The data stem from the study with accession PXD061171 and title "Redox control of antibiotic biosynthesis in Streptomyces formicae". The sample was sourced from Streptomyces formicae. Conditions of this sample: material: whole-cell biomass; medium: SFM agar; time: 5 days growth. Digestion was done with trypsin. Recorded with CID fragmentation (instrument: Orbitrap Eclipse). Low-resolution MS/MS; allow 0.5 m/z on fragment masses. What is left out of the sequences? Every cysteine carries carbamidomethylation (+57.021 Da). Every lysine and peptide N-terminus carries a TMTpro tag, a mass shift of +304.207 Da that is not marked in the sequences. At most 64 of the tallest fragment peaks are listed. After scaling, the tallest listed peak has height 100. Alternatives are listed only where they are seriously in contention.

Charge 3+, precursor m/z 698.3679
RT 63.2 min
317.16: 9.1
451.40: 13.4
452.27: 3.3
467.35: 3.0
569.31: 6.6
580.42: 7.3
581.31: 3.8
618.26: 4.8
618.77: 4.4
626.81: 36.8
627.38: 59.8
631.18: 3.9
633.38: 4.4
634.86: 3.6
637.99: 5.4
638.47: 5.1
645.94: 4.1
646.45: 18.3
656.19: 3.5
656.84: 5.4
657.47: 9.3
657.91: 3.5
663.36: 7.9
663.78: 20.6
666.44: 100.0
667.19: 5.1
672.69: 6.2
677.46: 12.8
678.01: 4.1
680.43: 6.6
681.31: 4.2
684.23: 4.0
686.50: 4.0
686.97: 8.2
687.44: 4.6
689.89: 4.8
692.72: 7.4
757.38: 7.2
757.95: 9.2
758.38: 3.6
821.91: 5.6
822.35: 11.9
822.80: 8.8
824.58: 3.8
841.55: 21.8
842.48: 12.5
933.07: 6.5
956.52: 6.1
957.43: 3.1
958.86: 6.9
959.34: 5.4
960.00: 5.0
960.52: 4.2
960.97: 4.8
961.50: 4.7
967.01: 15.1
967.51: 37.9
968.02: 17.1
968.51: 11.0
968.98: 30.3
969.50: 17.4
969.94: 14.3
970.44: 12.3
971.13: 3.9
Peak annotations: {"451.40": "y1 +K", "580.42": "y2 +E", "841.55": "y4 +FN", "956.52": "y5 +D", "637.99": "y8²⁺ +NGF", "687.44": "y9²⁺ +V", "633.38": "b3 +RGD", "317.16": "b3²⁺", "569.31": "b8²⁺", "626.81": "b9²⁺ +D", "757.38": "b11²⁺ +FN", "822.35": "b12²⁺ +E", "677.46": "y3-NH3", "452.27": "y1 isotope", "842.48": "y4 isotope", "957.43": "y5 isotope"}
Leading candidate: RGDSVNGFDFNEK
Conf.: 99%
Matched intensity: 23%; Backbone bonds with an ion: 7 of 12; Species: Streptomyces formicae; Observed mass: 2092.082 Da; Termini: one end was not made by the enzyme